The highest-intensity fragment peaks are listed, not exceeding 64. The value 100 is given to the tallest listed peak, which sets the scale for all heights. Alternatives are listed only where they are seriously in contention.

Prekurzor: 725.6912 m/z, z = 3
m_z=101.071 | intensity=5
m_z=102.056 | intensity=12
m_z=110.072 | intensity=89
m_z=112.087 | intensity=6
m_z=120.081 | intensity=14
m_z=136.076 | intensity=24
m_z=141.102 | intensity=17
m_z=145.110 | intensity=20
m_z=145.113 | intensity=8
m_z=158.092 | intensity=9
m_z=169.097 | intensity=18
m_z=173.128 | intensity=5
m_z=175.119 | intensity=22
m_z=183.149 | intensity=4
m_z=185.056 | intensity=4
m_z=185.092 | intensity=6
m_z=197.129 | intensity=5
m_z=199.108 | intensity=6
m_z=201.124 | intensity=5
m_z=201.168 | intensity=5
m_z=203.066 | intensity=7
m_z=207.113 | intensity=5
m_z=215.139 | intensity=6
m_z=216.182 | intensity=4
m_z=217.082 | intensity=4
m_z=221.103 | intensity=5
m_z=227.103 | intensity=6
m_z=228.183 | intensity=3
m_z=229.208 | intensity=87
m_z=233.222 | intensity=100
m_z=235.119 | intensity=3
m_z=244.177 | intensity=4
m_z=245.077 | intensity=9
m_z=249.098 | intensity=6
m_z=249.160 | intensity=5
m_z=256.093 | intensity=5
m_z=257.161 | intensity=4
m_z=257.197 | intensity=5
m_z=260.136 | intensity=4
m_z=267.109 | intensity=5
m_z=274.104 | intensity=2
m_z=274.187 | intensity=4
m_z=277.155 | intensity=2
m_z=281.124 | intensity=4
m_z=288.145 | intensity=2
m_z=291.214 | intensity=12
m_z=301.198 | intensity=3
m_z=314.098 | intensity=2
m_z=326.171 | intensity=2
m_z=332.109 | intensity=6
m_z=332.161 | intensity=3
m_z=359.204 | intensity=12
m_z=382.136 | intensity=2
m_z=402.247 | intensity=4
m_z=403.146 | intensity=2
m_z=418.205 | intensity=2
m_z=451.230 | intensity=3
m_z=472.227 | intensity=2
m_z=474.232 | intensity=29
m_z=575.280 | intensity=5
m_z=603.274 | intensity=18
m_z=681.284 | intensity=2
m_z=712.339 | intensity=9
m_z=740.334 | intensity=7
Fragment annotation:
ion	m/z
imm. E	102.06
imm. H	110.07
imm. R-NH3	112.09
imm. Y	136.08
intact tag	145.11
y1-NH3	158.09
y1	175.12
a1	216.18
b1	244.18
int ASD-H2O	256.09
y2-NH3	257.16
int ASD	274.10
y2	274.19
int SDE-H2O	314.10
int SDE	332.11
int PAY	332.16
b2	359.20
int DEH	382.14
int ASDE	403.15
b3	474.23
a4	575.28
b4	603.27
a5	712.34
b5	740.33
Sequences that fit: {"[iTRAQ4plex]-VN[Deamidated]DEHPAYLASDEITTVR": 0.50}
Neutral mass: 2174.052 Da

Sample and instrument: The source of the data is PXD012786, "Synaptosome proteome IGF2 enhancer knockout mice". In terms of species, the sample is from Mus musculus. Conditions of this sample: strain: 129S1 background; material: striatal synaptosomes; itraq channels: wild type and Igf2 enhancer knockout striatum pools. Enzyme: trypsin. MS/MS acquired on Q Exactive.